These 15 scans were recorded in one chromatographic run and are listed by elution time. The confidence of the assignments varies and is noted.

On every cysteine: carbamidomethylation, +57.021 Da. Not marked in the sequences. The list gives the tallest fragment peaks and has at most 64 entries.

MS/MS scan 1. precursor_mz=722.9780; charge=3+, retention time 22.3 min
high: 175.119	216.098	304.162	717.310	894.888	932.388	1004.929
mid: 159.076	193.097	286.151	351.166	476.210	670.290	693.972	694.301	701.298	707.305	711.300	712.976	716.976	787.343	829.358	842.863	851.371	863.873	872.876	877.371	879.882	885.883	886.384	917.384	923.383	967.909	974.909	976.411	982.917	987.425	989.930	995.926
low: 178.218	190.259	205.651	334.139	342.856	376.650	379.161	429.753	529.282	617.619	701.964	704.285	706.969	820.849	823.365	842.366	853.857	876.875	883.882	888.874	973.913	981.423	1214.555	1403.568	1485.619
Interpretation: SAGYSGAISSSNVNKTEGDER with a calcium ion in place of two protons (+37.947 Da) (unlocalised)
Certainty: 0.40
Lower-ranked matches: other (0.60)
Explained peaks: 159.076 b2, 175.119 y1, 216.098 b3, 286.151 y2-18, 304.162 y2, 351.166 a4, 379.161 b4, 476.210 y4, 670.290 y19^3+, 693.972 y20^3+, 694.301 y20^3+ 13C, 716.976 prec-18^3+, 717.310 prec-17^3+, 787.343 y14^2+, 842.366 y16-18^2+, 842.863 y16-17^2+, 851.371 y16^2+, 885.883 y17-18^2+, 886.384 y17-18^2+ 13C, 894.888 y17^2+, 923.383 b19-18^2+, 932.388 b19^2+, 967.909 y18-17^2+, 976.411 y18^2+, 995.926 y19-18^2+, 1004.929 y19^2+

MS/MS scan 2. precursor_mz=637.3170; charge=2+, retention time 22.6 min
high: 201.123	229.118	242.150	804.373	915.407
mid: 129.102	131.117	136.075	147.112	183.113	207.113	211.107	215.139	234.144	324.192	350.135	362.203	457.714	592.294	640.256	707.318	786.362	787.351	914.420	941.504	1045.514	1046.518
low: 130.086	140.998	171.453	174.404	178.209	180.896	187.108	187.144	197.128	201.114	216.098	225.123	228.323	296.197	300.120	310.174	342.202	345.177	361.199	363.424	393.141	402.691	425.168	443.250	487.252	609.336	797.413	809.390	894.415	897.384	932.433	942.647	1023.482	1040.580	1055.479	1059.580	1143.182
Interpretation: EVIQPDSE[Methyl]NTK
Certainty: 0.90
Explained peaks: 129.102 y1-18, 130.086 y1-17, 147.112 y1, 201.123 a2, 211.107 b2-18, 216.098 NT internal, 229.118 b2, 242.150 IQ internal, 300.120 PDS internal, 324.192 b3-18, 342.202 b3, 345.177 y3-17, 362.203 y3, 402.691 y7^2+, 457.714 y8-18^2+, 487.252 y4-18, 592.294 y5, 707.318 y6, 786.362 y7-18, 787.351 y7-17, 804.373 y7, 894.415 b8-18, 914.420 y8-18, 915.407 y8-17, 932.433 y8, 1045.514 y9, 1046.518 y9 13C

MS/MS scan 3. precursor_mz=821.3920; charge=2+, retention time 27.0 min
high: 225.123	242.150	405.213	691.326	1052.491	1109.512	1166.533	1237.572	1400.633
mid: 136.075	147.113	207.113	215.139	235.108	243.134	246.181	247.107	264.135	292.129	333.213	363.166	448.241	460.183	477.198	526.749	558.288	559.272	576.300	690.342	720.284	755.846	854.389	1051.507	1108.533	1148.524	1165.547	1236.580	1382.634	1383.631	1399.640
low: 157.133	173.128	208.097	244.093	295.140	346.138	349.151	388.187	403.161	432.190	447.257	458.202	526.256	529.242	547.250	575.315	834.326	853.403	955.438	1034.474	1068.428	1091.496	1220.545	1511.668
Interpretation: IQYAGGPTYDQN[Deamidated]SVK
Certainty: 0.95
Lower-ranked matches: IQYAGGPTYDQ[Deamidated]NSVK (0.05)
Localization is not certain.
Explained peaks under the best match: 136.075 imm Y, 147.113 y1, 207.113 YA-28 internal, 225.123 b2-17, 235.108 YA internal, 242.150 b2, 244.093 DQ internal, 246.181 y2, 264.135 QY-28 internal, 292.129 QY internal, 333.213 y3, 349.151 YAGG internal, 363.166 QYA internal, 388.187 b3-17, 405.213 b3, 448.241 y4, 477.198 PTYD internal, 526.749 y9^2+, 558.288 y5-18, 559.272 y5-17, 576.300 y5, 691.326 y6, 720.284 PTYDQN[Deamidated] internal, 755.846 y14-18^2+, 854.389 y7, 955.438 y8, 1034.474 y9-18, 1052.491 y9, 1091.496 y10-18, 1109.512 y10, 1148.524 y11-18, 1166.533 y11, 1220.545 y12-17, 1237.572 y12, 1382.634 y13-18, 1383.631 y13-18 13C, 1400.633 y13, 1511.668 y14-17

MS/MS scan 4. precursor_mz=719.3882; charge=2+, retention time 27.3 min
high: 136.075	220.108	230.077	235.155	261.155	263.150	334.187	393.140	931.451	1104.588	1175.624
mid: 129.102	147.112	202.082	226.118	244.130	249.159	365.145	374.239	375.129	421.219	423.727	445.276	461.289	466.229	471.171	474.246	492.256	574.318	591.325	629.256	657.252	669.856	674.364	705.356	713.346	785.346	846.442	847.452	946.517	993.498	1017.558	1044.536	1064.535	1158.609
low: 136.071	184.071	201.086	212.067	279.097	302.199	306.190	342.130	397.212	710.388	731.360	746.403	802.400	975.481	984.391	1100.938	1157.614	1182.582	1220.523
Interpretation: [Delta:H(2)C(2)]-VHASAVTTAEALNK
Certainty: 0.60
Lower-ranked matches: other (0.40)
Explained peaks: 129.102 y1-18, 147.112 y1, 201.086 AE internal, 235.155 a2, 244.130 y2-17, 261.155 y2, 263.150 b2, 306.190 a3, 334.187 b3, 374.239 y3, 397.212 b8^2+, 421.219 b4, 423.727 b9-18^2+, 445.276 y4, 474.246 b5-18, 492.256 b5, 574.318 y5, 591.325 b6, 674.364 b7-18, 710.388 prec-18^2+, 746.403 y7, 846.442 b9-18, 847.452 y8, 946.517 y9, 975.481 b10-18, 993.498 b10, 1017.558 y10, 1064.535 b11, 1104.588 y11, 1157.614 y12-18, 1158.609 y12-17, 1175.624 y12

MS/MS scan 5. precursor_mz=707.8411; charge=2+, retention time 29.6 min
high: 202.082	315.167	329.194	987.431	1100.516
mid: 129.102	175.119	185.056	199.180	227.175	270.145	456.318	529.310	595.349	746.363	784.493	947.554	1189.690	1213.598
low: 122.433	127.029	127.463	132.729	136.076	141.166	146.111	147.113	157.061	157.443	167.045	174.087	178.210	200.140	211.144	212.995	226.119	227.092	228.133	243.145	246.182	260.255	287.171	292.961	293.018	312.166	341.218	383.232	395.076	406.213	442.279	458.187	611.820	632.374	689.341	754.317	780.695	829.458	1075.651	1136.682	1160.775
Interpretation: SNILN[Ammonia-loss]GSGCSIPGR
Certainty: 0.70
Lower-ranked matches: other (0.30)
Explained peaks: 174.087 a2, 175.119 y1, 185.056 b2-17, 199.180 IL-28 internal, 200.140 NI-28 internal, 202.082 b2, 211.144 IP internal, 227.175 IL internal, 228.133 NI internal, 287.171 a3, 312.166 y3-17, 315.167 b3, 329.194 y3, 341.218 NIL internal, 442.279 y4, 529.310 y5, 689.341 y6, 746.363 y7, 987.431 y10, 1100.516 y11, 1213.598 y12

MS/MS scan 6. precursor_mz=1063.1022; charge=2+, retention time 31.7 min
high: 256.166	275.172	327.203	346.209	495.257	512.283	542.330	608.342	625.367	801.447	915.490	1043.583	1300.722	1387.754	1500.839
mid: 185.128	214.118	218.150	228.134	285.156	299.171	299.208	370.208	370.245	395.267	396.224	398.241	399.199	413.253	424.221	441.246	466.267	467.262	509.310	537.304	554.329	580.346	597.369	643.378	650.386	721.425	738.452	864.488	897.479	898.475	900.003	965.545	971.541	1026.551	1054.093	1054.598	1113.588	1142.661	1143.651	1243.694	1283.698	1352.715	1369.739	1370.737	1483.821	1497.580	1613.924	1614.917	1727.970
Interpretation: LAAAANLISGTVKNGTTPVAGAK
Certainty: 0.99
Explained peaks: 185.128 b2, 214.118 AAA internal, 218.150 y2, 228.134 NL internal, 256.166 b3, 275.172 y3, 285.156 AAAA internal, 299.171 ANL internal, 299.208 a4, 327.203 b4, 346.209 y4, 370.208 AANL internal, 370.245 a5, 396.224 PVAGA internal, 398.241 b5, 495.257 b6-17, 512.283 b6, 542.330 y6, 597.369 a7, 608.342 b7-17, 625.367 b7, 643.378 y7, 721.425 b8-17, 738.452 b8, 801.447 y9, 864.488 y18^2+, 897.479 y10-18, 900.003 y19^2+, 915.490 y10, 965.545 b11-18, 1026.551 y11-17, 1043.583 y11, 1054.093 prec-18^2+, 1054.598 prec-17^2+, 1142.661 y12, 1243.694 y13, 1283.698 y14-17, 1300.722 y14, 1369.739 y15-18, 1370.737 y15-17, 1387.754 y15, 1483.821 y16-17, 1500.839 y16, 1613.924 y17, 1614.917 y17 13C, 1727.970 y18

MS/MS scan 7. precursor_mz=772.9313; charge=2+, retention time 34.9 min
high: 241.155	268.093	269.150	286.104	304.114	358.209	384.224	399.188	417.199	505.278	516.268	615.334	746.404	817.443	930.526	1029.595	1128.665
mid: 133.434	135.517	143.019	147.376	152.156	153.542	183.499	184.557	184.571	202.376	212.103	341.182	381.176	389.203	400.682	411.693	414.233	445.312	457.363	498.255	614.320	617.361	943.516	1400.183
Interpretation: [Acetyl]-SSSIVVIAEGDKIGK
Certainty: 0.80
Lower-ranked matches: other (0.20)
Explained peaks: 286.104 b3-18, 304.114 b3, 389.203 a4, 399.188 b4-18, 414.233 GDKI internal, 417.199 b4, 445.312 y4, 498.255 b5-18, 516.268 b5, 615.334 b6, 617.361 y6, 746.404 y7, 817.443 y8, 930.526 y9, 1029.595 y10, 1128.665 y11

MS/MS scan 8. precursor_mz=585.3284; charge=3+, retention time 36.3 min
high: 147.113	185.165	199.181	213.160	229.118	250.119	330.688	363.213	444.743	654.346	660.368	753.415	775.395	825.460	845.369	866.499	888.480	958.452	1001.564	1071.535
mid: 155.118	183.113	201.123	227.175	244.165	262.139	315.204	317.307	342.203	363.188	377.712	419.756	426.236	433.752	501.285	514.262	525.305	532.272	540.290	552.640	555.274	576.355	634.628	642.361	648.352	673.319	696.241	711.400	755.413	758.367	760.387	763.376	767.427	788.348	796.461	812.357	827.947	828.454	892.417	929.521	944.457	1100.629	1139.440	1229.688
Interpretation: [Delta:H(2)C(2)]-VGDKVEVLIDIREDK
Certainty: 0.80
Lower-ranked matches: other (0.20)
Explained peaks: 147.113 y1, 155.118 a2, 183.113 b2, 185.165 VL-28 internal, 199.181 LI-28 internal, 201.123 VE-28 internal, 213.160 VL internal, 227.175 LI internal, 229.118 VE internal, 262.139 y2, 330.688 y5^2+, 342.203 EVL internal, 426.236 b4, 433.752 b8^2+, 444.743 y7^2+, 501.285 y8^2+, 514.262 DIRE internal, 525.305 b5, 642.361 y5-18, 654.346 b6, 660.368 y5, 753.415 b7, 758.367 y6-17, 775.395 y6, 866.499 b8, 888.480 y7, 1001.564 y8, 1100.629 y9

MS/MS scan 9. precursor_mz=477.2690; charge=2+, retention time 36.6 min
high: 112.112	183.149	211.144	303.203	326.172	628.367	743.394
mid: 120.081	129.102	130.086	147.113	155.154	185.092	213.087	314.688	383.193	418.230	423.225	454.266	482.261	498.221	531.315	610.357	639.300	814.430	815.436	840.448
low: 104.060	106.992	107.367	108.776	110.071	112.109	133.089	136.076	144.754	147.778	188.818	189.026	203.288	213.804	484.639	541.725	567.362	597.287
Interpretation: [Delta:H(2)C(2)]-IADPLDGVK
Certainty: 0.85
Lower-ranked matches: other (0.15)
Explained peaks: 112.112 a1, 129.102 y1-18, 130.086 y1-17, 147.113 y1, 183.149 a2, 185.092 DP-28 internal, 211.144 b2, 213.087 DP internal, 303.203 y3, 314.688 y6^2+, 326.172 b3, 383.193 PLDG internal, 418.230 y4, 423.225 b4, 482.261 PLDGV internal, 531.315 y5, 610.357 y6-18, 628.367 y6, 743.394 y7, 814.430 y8

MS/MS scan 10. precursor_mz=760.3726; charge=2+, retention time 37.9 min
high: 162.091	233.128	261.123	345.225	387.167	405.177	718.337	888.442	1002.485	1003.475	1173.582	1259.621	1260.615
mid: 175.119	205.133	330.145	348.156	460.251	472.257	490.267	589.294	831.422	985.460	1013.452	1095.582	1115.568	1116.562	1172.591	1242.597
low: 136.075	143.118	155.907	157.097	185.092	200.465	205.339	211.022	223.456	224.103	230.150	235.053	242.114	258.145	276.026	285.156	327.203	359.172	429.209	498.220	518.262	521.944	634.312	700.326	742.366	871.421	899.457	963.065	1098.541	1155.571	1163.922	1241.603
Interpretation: [Delta:H(2)C(2)]-YASGINGIEEDGIR
Certainty: 0.85
Lower-ranked matches: other (0.15)
Explained peaks: 136.075 imm Y, 162.091 a1, 175.119 y1, 233.128 a2, 258.145 SGI internal, 261.123 b2, 285.156 GIN internal, 330.145 b3-18, 345.225 y3, 348.156 b3, 387.167 b4-18, 405.177 b4, 460.251 y4, 490.267 a5, 518.262 b5, 589.294 y5, 700.326 y6-18, 718.337 y6, 831.422 y7, 871.421 y8-17, 888.442 y8, 985.460 y9-17, 1002.485 y9, 1098.541 y10-17, 1115.568 y10, 1155.571 y11-17, 1172.591 y11, 1241.603 y12-18, 1242.597 y12-17, 1259.621 y12, 1260.615 y12 13C

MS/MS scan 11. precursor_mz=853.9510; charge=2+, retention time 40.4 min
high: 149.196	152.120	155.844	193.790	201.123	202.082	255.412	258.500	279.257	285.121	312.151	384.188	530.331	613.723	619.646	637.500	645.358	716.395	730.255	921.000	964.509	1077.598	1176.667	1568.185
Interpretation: NSTVEVLTFAN[Deamidated]GNLVK
Certainty: 0.90
Explained peaks: 201.123 TV internal, 202.082 b2, 285.121 b3-18, 384.188 b4-18, 530.331 y5, 645.358 y6, 716.395 y7, 964.509 y9, 1077.598 y10, 1176.667 y11

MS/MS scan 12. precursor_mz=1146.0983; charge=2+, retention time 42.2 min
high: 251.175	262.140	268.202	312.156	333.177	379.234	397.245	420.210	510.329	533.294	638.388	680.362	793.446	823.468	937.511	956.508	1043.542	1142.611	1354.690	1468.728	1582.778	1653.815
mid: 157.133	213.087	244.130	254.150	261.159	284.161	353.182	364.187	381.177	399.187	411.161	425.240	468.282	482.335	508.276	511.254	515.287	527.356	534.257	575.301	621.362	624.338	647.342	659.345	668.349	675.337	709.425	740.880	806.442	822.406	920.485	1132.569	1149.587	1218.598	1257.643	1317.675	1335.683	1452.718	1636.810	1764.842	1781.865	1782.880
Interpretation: [Delta:H(2)C(2)]-LKELQANNPDVSYLFLSADK
Certainty: 0.85
Lower-ranked matches: other (0.15)
Explained peaks: 213.087 PD internal, 244.130 y2-18, 251.175 b2-17, 261.159 LF internal, 262.140 y2, 268.202 b2, 312.156 PDV internal, 333.177 y3, 364.187 SYL internal, 379.234 b3-18, 397.245 b3, 399.187 PDVS internal, 420.210 y4, 482.335 a4, 510.329 b4, 511.254 SYLF internal, 515.287 y5-18, 533.294 y5, 575.301 b10^2+, 621.362 b5-17, 638.388 b5, 659.345 b12-18^2+, 668.349 b12^2+, 675.337 PDVSYL internal, 680.362 y6, 709.425 b6, 740.880 b13-18^2+, 793.446 y7, 806.442 b7-17, 823.468 b7, 920.485 b8-17, 937.511 b8, 956.508 y8, 1043.542 y9, 1132.569 b10-17, 1142.611 y10, 1149.587 b10, 1257.643 y11, 1317.675 b12-18, 1335.683 b12, 1354.690 y12, 1468.728 y13, 1582.778 y14, 1653.815 y15, 1764.842 y16-17, 1781.865 y16, 1782.880 y16 13C

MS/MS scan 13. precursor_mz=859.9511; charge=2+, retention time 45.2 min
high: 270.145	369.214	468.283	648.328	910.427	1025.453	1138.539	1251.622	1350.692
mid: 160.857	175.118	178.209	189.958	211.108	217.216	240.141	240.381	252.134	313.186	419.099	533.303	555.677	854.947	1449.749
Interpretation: [Acetyl]-LNVVILDFDDEKTR
Certainty: 0.80
Lower-ranked matches: other (0.20)
Explained peaks: 175.118 y1, 252.134 b2-18, 270.145 b2, 313.186 NVV internal, 369.214 b3, 468.283 b4, 533.303 y4, 648.328 y5, 910.427 y7, 1025.453 y8, 1138.539 y9, 1251.622 y10, 1350.692 y11, 1449.749 y12

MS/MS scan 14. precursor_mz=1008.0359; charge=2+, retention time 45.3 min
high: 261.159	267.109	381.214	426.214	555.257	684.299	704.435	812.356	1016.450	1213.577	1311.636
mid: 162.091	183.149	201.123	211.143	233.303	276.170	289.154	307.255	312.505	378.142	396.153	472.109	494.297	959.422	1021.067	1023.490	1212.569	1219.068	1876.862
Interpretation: [Delta:H(2)C(2)]-VYHEEQFGPVVPIISFK
Certainty: 0.70
Lower-ranked matches: other (0.30)
Explained peaks: 183.149 PI-28 internal, 201.123 IS internal, 211.143 PI internal, 261.159 a2, 267.109 HE internal, 276.170 y2-18, 289.154 b2, 378.142 HEE-18 internal, 381.214 y3, 396.153 HEE internal, 426.214 b3, 494.297 y4, 555.257 b4, 684.299 b5, 704.435 y6, 812.356 b6, 959.422 b7, 1016.450 b8, 1212.569 b10, 1311.636 b11

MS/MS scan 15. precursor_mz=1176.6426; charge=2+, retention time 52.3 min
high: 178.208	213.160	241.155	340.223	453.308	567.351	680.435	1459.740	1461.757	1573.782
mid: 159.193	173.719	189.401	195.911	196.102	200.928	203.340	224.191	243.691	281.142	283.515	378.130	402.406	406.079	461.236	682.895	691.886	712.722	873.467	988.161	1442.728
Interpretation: [Delta:H(2)C(2)]-TIVINLVNPTSSGGTANLLQDAK
Certainty: 0.40
Lower-ranked matches: other (0.60)
Explained peaks: 213.160 a2, 241.155 b2, 340.223 b3, 453.308 b4, 461.236 y4, 567.351 b5, 680.435 b6, 1459.740 y15, 1573.782 y16

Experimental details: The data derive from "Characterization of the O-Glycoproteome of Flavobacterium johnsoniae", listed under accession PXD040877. Sample source (organism): Flavobacterium johnsoniae UW101. Experimental condition: strain: UW101; extract: SDS-PAGE gel bands, trypsin digest. Proteins were cut into peptides with trypsin. These spectra were measured on Orbitrap Fusion Lumos.